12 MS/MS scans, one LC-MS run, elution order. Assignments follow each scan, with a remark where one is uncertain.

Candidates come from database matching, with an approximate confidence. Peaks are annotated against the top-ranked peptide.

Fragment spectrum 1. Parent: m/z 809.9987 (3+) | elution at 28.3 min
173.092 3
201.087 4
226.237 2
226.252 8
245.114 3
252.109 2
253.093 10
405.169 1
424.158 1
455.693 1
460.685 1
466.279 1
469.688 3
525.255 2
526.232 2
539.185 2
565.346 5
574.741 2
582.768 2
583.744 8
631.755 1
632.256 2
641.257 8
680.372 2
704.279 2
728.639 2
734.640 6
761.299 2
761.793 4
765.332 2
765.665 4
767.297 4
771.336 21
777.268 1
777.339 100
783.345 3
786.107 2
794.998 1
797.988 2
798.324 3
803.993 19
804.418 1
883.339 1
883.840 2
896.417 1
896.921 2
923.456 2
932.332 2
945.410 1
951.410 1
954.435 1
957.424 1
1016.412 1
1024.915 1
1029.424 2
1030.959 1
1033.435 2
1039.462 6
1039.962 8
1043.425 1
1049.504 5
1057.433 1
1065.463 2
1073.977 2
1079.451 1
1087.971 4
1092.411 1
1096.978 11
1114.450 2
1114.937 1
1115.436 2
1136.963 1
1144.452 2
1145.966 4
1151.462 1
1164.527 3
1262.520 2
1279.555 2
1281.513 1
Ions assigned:
y3 466.279
y4 565.346
y5 680.372
y7 923.456
y10 1262.520
y10++ 631.755
y15++ 945.410
y19++ 1145.966
b2 253.093
b4 424.158
b5 539.185
b7++ 405.169
b8++ 469.688
b9++ 526.232
b10++ 583.744
b11 1281.513
b11++ 641.257
b16++ 932.332
y9-H3PO4 1049.504
y9-H3PO4++ 525.255
y10-H3PO4 1164.527
y10-H3PO4++ 582.768
y11-H3PO4 1279.555
y15-H3PO4++ 896.417
y18-H3PO4++ 1039.462
y18-H2O++ 1079.451
y19-H3PO4++ 1096.978
y19-H2O++ 1136.963
b8-H2O++ 460.685
b9-H2O 1033.435
b10-H2O++ 574.741
b11-H2O++ 632.256
b13-H3PO4++ 704.279
b14-H3PO4++ 761.793
b16-H3PO4++ 883.339
prec-H3PO4+++ 777.339
prec-H2O+++ 803.993
b16-H3PO4++ isotope 883.840
y15-H3PO4++ isotope 896.921
y18-H3PO4++ isotope 1039.962
Potential peptides: {"HN[+0.9840]GNDRNEIDDGS[+79.9663]DQDVYRK": "85%"}

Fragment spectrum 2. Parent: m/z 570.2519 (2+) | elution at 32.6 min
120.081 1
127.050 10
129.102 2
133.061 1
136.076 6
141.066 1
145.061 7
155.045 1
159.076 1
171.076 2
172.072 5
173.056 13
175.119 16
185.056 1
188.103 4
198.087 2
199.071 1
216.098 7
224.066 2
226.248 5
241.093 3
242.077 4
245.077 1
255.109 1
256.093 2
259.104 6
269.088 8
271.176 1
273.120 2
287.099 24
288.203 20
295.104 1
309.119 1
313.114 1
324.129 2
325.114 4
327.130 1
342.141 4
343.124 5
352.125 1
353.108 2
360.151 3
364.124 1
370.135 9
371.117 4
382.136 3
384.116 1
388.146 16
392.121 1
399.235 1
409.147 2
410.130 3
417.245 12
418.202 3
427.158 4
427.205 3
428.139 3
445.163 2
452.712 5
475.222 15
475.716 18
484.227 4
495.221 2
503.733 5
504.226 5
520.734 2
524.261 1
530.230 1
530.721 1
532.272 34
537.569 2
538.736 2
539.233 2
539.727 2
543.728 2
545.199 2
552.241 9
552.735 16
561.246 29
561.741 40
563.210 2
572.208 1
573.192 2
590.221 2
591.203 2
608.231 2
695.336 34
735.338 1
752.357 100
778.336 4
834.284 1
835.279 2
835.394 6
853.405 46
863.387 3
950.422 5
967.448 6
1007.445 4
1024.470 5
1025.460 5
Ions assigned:
y1 175.119
y2 288.203
y3 417.245
y4 532.272
y5 695.336
y6 752.357
y7 853.405
y7++ 427.205
y8 967.448
y8++ 484.227
y9 1024.470
b2 173.056
b3 287.099
b4 388.146
b5 445.163
b6 608.231
y2-NH3 271.176
y3-H2O 399.235
y6-NH3 735.338
y7-H2O 835.394
y7-H2O++ 418.202
y8-NH3 950.422
y8-H2O++ 475.222
y8-NH3++ 475.716
y9-NH3 1007.445
y9-H2O++ 503.733
y9-NH3++ 504.226
b2-H2O 155.045
b3-H2O 269.088
b4-H2O 370.135
b4-NH3 371.117
b5-H2O 427.158
b5-NH3 428.139
b6-H2O 590.221
b6-NH3 591.203
b8-H2O 834.284
b8-NH3 835.279
a2 145.061
a3 259.104
a4 360.151
prec-H2O++ 561.246
prec-NH3++ 561.741
internal TG-H2O 141.066
internal TG 159.076
internal GN 172.072
internal NT-CO 188.103
internal NT-H2O 198.087
internal NT 216.098
internal DE 245.077
internal GNT-H2O 255.109
internal GNT 273.120
imm Y 136.076
Potential peptides: {"N[+0.9840]GNTGYDEIR": "99%"}

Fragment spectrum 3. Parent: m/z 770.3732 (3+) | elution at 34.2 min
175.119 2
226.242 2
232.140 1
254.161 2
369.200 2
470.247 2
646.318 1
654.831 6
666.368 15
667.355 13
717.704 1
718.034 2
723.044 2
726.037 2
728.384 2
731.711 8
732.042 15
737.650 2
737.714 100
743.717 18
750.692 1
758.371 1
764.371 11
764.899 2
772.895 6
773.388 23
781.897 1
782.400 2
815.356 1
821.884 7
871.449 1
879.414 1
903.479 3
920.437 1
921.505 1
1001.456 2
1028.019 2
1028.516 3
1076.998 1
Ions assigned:
y1 175.119
y2 232.140
y3 369.200
y4 470.247
y6 666.368
y9 1001.456
y15++ 821.884
y21++ 1076.998
b2 254.161
b7 667.355
b9 871.449
b13++ 654.831
b18++ 920.437
y7-H2O 815.356
y9-H3PO4 903.479
y15-H3PO4++ 772.895
y21-H3PO4++ 1028.019
b13-NH3++ 646.318
b16-H3PO4++ 773.388
prec-H3PO4+++ 737.714
prec-H2O+++ 764.371
y21-H3PO4++ isotope 1028.516
Potential peptides: {"RPAGGLN[+0.9840]GFGSHRPAS[+79.9663]PVTHGR": "90%"}

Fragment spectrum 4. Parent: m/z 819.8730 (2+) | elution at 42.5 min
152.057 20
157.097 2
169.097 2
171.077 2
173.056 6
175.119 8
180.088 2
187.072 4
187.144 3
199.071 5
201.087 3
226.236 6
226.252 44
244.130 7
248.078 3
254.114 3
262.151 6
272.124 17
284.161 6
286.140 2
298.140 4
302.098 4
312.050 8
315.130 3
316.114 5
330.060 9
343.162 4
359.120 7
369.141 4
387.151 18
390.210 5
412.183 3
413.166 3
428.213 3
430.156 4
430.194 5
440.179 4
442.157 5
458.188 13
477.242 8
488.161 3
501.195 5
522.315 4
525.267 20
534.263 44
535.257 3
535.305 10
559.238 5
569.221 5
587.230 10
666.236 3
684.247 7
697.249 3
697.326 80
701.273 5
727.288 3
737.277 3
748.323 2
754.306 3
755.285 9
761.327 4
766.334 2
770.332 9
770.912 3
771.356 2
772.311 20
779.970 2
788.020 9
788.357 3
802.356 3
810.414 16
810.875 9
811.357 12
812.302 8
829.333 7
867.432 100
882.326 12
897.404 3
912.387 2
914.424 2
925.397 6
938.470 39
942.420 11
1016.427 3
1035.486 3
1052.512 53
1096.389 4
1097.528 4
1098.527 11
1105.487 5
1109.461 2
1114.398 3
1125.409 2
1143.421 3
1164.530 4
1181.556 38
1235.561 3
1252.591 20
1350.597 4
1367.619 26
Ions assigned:
y1 175.119
y2 262.151
y3 390.210
y4 477.242
y5 534.263
y6 697.326
y7 810.414
y8 867.432
y9 938.470
y10 1052.512
y11 1181.556
y12 1252.591
y13 1367.619
b2 173.056
b3 272.124
b4 387.151
b5 458.188
b6 587.230
b7 701.273
b8 772.311
b9 829.333
b10 942.420
b11 1105.487
y10-NH3 1035.486
y11-NH3 1164.530
y12-NH3 1235.561
y13-NH3 1350.597
b3-H2O 254.114
b4-H2O 369.141
b5-H2O 440.179
b6-H2O 569.221
b7-NH3 684.247
b8-H2O 754.306
b8-NH3 755.285
b9-NH3 812.302
b10-NH3 925.397
a3 244.130
a5 430.194
a6 559.238
a10 914.424
prec-NH3++ 811.357
internal GV 157.097
internal DA 187.072
internal AE 201.087
internal VDA 286.140
internal AEN 315.130
internal DAE 316.114
internal GVDA 343.162
internal DAEN 430.156
Potential peptides: {"N[+0.9840]GVDAENAGIYGSQSR": "99%"}

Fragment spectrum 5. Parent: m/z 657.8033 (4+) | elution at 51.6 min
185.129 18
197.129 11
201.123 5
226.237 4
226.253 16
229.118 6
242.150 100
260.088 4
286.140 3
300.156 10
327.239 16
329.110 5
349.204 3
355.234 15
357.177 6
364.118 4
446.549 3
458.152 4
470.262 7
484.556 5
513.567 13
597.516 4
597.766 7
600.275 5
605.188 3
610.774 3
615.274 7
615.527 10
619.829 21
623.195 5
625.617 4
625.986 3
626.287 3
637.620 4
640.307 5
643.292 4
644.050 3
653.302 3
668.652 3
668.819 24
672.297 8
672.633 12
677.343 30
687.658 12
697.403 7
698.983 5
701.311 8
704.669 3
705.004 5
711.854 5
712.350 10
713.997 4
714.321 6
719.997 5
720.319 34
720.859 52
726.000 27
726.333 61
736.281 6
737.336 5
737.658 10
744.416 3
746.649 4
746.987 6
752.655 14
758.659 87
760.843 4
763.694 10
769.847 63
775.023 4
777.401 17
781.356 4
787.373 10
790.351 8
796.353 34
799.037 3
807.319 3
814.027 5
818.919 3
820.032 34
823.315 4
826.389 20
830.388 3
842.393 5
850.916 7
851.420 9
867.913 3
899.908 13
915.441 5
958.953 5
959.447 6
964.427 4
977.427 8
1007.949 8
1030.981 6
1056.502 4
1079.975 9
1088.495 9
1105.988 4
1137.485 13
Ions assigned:
y6 842.393
y10++ 640.307
y11++ 668.819
y12++ 726.333
y12+++ 484.556
y13++ 769.847
y13+++ 513.567
y14++ 826.389
y15++ 899.908
y15+++ 600.275
y16++ 964.427
y16+++ 643.292
y17++ 1007.949
y17+++ 672.297
y18+++ 701.311
y19++ 1079.975
y19+++ 720.319
y20++ 1137.485
y20+++ 758.659
y21+++ 796.353
y21++++ 597.516
y22+++ 820.032
y22++++ 615.274
b3 242.150
b4 355.234
b5 470.262
b9 830.388
b10 977.427
y6-H3PO4 744.416
y11-H3PO4++ 619.829
y12-H3PO4++ 677.343
y13-H3PO4++ 720.859
y13-H2O++ 760.843
y14-H3PO4++ 777.401
y15-H3PO4++ 850.916
y15-CH4SO++ 867.913
y16-H3PO4++ 915.441
y17-H3PO4++ 958.953
y19-H3PO4++ 1030.981
y20-H3PO4++ 1088.495
a4 327.239
prec-H2O++++ 653.302
internal LA 185.129
internal IS 201.123
internal ID 229.118
internal DGS 260.088
internal IDG 286.140
internal AID 300.156
internal AIDG 357.177
internal SEM[+15.9949] 364.118
y21++++ isotope 597.766
y22++++ isotope 615.527
y17+++ isotope 672.633
y15-H3PO4++ isotope 851.420
y17-H3PO4++ isotope 959.447
Potential peptides: {"GLAIDGSSEM[+15.9949]ISN[+0.9840]GSGHRPQS[+79.9663]FKR": "85%"}

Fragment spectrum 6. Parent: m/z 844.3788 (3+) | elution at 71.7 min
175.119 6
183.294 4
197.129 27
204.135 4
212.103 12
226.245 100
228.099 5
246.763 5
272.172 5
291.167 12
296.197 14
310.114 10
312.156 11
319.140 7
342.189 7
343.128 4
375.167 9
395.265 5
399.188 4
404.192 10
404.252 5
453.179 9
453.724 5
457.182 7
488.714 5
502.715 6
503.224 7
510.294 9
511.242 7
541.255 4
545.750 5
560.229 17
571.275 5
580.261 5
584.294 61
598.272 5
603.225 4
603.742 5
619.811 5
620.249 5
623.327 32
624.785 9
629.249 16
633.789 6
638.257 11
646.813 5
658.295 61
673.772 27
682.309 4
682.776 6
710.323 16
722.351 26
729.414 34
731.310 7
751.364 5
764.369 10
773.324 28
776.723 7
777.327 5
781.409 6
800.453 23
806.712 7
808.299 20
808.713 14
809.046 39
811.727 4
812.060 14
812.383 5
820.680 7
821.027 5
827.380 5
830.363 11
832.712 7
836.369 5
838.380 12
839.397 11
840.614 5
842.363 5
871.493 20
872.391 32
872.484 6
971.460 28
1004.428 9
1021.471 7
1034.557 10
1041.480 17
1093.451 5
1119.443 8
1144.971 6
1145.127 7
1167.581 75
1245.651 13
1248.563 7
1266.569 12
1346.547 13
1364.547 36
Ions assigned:
y2 319.140
y5 658.295
y6 773.324
y7 872.391
y8 971.460
y10 1167.581
y10++ 584.294
y11++ 619.811
b3 342.189
b7 808.299
b8++ 453.179
b9 1004.428
b9++ 502.715
b10 1119.443
b10++ 560.229
b11++ 603.742
b13 1364.547
b13++ 682.776
b14++ 731.310
b7-H3PO4 710.323
b8-H3PO4++ 404.192
b9-H3PO4++ 453.724
b10-H3PO4 1021.471
b10-H3PO4++ 511.242
b12-H3PO4++ 598.272
b12-H2O++ 638.257
b13-H3PO4 1266.569
b13-H2O 1346.547
b13-H3PO4++ 633.789
b13-H2O++ 673.772
b14-H3PO4++ 682.309
prec-H3PO4+++ 811.727
prec-H2O+++ 838.380
internal PV 197.129
internal PN 212.103
internal PVV 296.197
internal DPV 312.156
internal PVVV 395.265
internal SDPV 399.188
internal PNQY 503.224
internal PVVVD 510.294
Potential peptides: {"NRAPS[+79.9663]SDPVDSSAPVVVDPNQYH": "55%", "NRAPSS[+79.9663]DPVDSSAPVVVDPNQYH": "45%"}
The site of the modification is ambiguous.

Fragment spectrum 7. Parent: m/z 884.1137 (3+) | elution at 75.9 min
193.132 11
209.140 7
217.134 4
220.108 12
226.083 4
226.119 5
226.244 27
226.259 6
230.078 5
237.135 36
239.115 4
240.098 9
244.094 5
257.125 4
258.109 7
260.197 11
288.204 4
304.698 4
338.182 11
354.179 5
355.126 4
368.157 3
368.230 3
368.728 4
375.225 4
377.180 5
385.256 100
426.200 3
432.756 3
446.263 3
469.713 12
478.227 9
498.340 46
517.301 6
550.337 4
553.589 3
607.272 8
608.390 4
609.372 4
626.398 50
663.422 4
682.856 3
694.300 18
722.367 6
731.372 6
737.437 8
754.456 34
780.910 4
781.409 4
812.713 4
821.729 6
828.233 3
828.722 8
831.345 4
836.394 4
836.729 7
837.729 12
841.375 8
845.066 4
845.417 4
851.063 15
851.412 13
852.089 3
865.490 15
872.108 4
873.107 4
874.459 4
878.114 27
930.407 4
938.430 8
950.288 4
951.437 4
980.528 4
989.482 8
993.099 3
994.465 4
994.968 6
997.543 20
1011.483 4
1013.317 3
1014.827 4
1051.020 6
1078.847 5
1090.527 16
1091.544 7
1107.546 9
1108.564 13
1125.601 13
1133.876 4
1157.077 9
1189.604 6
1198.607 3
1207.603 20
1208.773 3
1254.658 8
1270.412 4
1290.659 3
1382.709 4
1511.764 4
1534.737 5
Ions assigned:
y2 260.197
y3 375.225
y4 446.263
y5 517.301
y8 874.459
y9 989.482
y10 1090.527
y11 1189.604
y12 1290.659
y14 1534.737
y15++ 836.394
y18++ 994.465
y19++ 1051.020
y20++ 1107.546
y21++ 1157.077
y22++ 1207.603
b2 237.135
b3 338.182
b5 550.337
b6 663.422
b13++ 731.372
b14++ 780.910
y22-H2O++ 1198.607
b13-H2O++ 722.367
a2 209.140
prec-H2O+++ 878.114
internal AAD 258.109
b14++ isotope 781.409
y18++ isotope 994.968
Potential peptides: {"VHTVLISTQHDETVTN[+0.9840]DEIAADLK": "98%"}

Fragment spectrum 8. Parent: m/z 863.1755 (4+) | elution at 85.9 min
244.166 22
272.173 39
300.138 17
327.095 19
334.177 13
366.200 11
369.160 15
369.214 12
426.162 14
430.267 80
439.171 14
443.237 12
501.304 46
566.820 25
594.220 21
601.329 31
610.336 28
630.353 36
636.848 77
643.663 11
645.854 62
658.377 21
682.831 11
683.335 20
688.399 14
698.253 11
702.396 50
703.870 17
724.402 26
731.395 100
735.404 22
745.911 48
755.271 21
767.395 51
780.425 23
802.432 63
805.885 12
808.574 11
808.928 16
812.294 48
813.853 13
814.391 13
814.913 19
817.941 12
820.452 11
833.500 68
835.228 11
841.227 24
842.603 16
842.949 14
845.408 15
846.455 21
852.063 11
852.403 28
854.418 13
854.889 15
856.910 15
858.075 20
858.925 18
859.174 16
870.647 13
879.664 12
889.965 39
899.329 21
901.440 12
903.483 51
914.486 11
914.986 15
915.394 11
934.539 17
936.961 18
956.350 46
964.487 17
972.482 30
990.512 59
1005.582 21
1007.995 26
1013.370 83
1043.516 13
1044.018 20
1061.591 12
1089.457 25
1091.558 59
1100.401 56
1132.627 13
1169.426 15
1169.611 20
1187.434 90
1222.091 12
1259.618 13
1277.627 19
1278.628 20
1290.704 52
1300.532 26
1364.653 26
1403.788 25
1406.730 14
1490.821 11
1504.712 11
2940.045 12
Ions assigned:
y4 430.267
y5 501.304
y6 630.353
y7 731.395
y7++ 366.200
y8 802.432
y9 903.483
y10 990.512
y11 1091.558
y13 1277.627
y14 1364.653
y14++ 682.831
b7 724.402
b9 934.539
b10 1005.582
b12 1259.618
b15 1504.712
b18++ 901.440
b19++ 936.961
b20++ 972.482
b21++ 1007.995
b22++ 1043.516
y9-H2O++ 443.237
y21-H2O++ 964.487
y23-NH3++ 1044.018
b15-H3PO4 1406.730
b15-H3PO4++ 703.870
b26-NH3++ 1222.091
prec-NH3++++ 858.925
internal APSL 369.214
prec-NH3++++ isotope 859.174
y13 isotope 1278.628
Potential peptides: {"GKPLEQAPLAS[+79.9663]SSSAPSLAAAASN[+0.9840]ATSTATEAPSVK": "90%"}

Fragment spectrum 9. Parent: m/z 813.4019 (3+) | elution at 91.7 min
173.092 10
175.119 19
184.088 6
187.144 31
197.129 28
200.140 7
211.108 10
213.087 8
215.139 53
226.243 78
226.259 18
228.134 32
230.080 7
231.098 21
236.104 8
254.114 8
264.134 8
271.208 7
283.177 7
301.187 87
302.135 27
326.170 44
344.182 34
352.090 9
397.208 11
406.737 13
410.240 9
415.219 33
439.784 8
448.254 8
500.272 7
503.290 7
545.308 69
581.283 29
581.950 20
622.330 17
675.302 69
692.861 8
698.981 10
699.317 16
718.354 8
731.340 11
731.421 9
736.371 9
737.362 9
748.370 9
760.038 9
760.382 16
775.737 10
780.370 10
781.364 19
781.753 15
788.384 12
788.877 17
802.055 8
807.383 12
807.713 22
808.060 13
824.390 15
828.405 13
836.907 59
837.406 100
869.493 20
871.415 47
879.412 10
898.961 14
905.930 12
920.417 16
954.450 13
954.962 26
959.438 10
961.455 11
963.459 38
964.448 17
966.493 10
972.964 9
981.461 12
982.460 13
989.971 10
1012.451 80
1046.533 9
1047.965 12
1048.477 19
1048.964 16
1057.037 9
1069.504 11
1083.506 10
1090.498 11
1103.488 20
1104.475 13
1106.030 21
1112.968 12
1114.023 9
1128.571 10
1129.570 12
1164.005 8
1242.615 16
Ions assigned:
y3 301.187
y4 448.254
y5 545.308
y8++ 406.737
y9 869.493
y12 1128.571
y13 1242.615
y22++ 1106.030
b2 228.134
b9 1012.451
b10 1083.506
b21++ 1069.504
y3-H2O 283.177
y22-H3PO4++ 1057.037
b2-NH3 211.108
b4-H3PO4 410.240
b7-H3PO4 718.354
b14-H3PO4++ 692.861
b15-H3PO4++ 736.371
a2 200.140
prec-H2O+++ 807.383
prec-NH3+++ 807.713
y12 isotope 1129.570
Potential peptides: {"VQS[+79.9663]LGNHPVAINN[+0.9840]GSGPGIPFPGK": "85%"}

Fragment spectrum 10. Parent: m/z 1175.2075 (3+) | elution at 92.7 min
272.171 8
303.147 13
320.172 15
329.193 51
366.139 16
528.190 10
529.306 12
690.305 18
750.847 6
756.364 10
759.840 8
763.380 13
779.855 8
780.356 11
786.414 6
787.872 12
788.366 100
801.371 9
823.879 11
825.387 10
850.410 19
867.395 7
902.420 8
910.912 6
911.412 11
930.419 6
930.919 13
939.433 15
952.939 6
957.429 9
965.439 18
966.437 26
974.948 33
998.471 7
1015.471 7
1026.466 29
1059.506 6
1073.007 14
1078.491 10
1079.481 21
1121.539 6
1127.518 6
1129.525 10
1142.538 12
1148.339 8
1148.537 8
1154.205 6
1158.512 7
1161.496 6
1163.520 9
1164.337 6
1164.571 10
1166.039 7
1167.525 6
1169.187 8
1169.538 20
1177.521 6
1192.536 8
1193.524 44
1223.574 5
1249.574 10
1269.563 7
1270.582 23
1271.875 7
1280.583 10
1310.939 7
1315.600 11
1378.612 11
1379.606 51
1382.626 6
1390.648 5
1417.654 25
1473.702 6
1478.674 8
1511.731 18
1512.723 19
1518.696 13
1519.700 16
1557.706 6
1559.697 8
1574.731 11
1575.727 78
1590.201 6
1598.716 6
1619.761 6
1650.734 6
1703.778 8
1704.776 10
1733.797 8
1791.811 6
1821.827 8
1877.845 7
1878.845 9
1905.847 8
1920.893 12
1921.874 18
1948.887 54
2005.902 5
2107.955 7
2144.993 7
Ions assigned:
y2 272.171
y3 329.193
y5 529.306
y7 763.380
y8 850.410
y9 965.439
y10 1079.481
y11 1193.524
y12 1379.606
y12++ 690.305
y13 1478.674
y14 1575.727
y14++ 788.366
y15++ 823.879
y16 1703.778
y18++ 952.939
y19 2005.902
y21++ 1127.518
y23++ 1249.574
b2 320.172
b7 825.387
b8 939.433
b9 1026.466
b11 1270.582
b12 1417.654
b13 1518.696
b14 1619.761
b15 1733.797
b15++ 867.395
b16++ 910.912
b17 1877.845
b18 1948.887
b18++ 974.948
b20 2144.993
b20++ 1073.007
b21++ 1166.039
y8-CH4SO 786.414
y11-CH4SO 1129.525
y12-CH4SO 1315.600
y14-CH4SO 1511.731
y14-H2O 1557.706
y14-CH4SO++ 756.364
y14-NH3++ 779.855
y22-NH3++ 1192.536
b2-NH3 303.147
b13-H2O++ 750.847
b14-H2O++ 801.371
b17-H2O++ 930.419
b17-NH3++ 930.919
b18-NH3++ 966.437
a9 998.471
a18 1920.893
prec-H2O+++ 1169.187
prec-NH3+++ 1169.538
y14-NH3++ isotope 780.356
b16++ isotope 911.412
y14-CH4SO isotope 1512.723
b13 isotope 1519.700
y16 isotope 1704.776
b17 isotope 1878.845
Potential peptides: {"YRPASSYNSPFFTTNSGAPVWNNN[+0.9840]SSM[+15.9949]TVGPR": "90%", "YRPASSYNSPFFTTNSGAPVWNN[+0.9840]NSSM[+15.9949]TVGPR": "5%"}
The site of the modification is ambiguous.

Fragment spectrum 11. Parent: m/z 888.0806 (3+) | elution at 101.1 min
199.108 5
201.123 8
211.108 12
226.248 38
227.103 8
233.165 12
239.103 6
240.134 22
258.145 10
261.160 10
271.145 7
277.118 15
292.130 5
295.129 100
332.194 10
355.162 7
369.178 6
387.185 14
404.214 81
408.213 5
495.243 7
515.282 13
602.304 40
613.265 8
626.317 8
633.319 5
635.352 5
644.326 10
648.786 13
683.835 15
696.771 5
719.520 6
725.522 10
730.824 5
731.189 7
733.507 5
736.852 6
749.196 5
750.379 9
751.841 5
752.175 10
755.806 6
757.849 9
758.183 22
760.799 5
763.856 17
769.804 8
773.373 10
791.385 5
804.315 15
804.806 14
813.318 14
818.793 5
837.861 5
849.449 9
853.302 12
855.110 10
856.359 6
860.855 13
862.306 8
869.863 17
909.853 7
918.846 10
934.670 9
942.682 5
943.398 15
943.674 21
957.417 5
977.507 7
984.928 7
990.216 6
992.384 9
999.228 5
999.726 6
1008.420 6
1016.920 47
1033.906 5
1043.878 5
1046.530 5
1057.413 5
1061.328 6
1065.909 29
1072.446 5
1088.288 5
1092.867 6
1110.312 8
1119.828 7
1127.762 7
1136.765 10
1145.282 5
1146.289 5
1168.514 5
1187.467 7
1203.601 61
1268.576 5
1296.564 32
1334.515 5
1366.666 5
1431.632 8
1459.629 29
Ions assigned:
y3 332.194
y5 635.352
y6 750.379
y7 849.449
y8 977.507
y10 1203.601
y10++ 602.304
y11 1366.666
y11++ 683.835
b7 791.385
b10 1168.514
b11++ 613.265
b12 1296.564
b12++ 648.786
b13 1459.629
y2-NH3 258.145
b7-H2O 773.373
a12 1268.576
a13 1431.632
internal GAY 292.130
internal PEQ 355.162
Potential peptides: {"GGRPEFFFDDGAYPEQVDW[+3.9949]IGQK": "85%"}

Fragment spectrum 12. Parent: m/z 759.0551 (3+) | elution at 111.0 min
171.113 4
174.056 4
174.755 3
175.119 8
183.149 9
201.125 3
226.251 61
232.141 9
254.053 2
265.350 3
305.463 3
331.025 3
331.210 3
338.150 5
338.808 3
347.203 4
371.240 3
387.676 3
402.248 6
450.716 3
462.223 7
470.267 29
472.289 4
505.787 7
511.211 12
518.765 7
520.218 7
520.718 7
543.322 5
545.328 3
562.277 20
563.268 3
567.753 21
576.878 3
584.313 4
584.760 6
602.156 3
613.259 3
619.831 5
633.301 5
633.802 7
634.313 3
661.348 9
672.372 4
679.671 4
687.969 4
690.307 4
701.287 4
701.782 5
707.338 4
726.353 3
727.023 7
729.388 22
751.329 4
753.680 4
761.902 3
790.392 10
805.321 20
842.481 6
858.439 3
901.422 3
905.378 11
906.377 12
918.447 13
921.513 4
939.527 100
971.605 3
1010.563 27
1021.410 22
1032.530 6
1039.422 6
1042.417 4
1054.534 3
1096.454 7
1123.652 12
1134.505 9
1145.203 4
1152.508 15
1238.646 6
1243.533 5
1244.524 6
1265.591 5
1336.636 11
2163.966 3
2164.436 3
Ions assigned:
y1 175.119
y3 371.240
y4 472.289
y5 543.322
y6 672.372
y7 729.388
y8 842.481
y9 939.527
y9++ 470.267
y10 1010.563
y10++ 505.787
y11 1123.652
b8 805.321
b10 1039.422
b10++ 520.218
b11 1152.508
b12 1265.591
b12++ 633.301
b13 1336.636
y9-H2O 921.513
b8-H3PO4 707.338
b10-H2O 1021.410
b10-H2O++ 511.211
b11-H3PO4 1054.534
b11-H2O 1134.505
b11-H2O++ 567.753
b12-H3PO4++ 584.313
b13-H3PO4 1238.646
b13-H3PO4++ 619.831
internal AV 171.113
internal SL 201.125
b10++ isotope 520.718
b12++ isotope 633.802
Potential peptides: {"SVHGSS[+79.9663]AVFSLLAPIGEATPVR": "45%", "SVHGS[+79.9663]SAVFSLLAPIGEATPVR": "35%", "S[+79.9663]VHGSSAVFSLLAPIGEATPVR": "20%"}
The site of the modification is ambiguous.

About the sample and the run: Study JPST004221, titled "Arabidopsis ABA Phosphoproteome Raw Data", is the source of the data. Species sampled: Arabidopsis thaliana. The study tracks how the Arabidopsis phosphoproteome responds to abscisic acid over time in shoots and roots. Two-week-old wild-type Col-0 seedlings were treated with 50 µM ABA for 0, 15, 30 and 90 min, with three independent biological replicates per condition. Conditions of this sample: strain: Col-0; genotype: wild type; material: shoot; treatment: abscisic acid (ABA); dose: 50 µM; time: 90 min; extract: phosphopeptide enrichment (HAMMOC). Proteins were subjected to digestion with trypsin. Note that the data were acquired on Q Exactive with HCD fragmentation.